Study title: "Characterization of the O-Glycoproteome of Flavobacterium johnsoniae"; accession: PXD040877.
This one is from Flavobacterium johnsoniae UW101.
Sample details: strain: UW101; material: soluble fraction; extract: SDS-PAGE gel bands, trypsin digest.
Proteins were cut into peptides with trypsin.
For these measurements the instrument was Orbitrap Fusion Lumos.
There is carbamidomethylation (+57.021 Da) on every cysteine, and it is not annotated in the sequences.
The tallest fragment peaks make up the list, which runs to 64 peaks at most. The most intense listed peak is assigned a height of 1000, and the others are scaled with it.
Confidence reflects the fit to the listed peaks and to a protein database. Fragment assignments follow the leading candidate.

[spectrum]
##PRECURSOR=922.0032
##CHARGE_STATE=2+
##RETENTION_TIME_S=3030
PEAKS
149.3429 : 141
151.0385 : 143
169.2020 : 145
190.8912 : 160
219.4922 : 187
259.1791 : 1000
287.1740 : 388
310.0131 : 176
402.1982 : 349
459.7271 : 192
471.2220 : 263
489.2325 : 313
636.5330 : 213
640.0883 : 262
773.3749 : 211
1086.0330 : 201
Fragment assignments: 287.1740 [b2 +(+26)-FL]; 402.1982 [b3 +D]; 489.2325 [b4 +S]; 471.2220 [b4-H2O]; 259.1791 [a2]
Possible sequences:
#1 (+26)-FLDSVNSLHNIFVAIK: 35%
#2 another sequence or form: 65%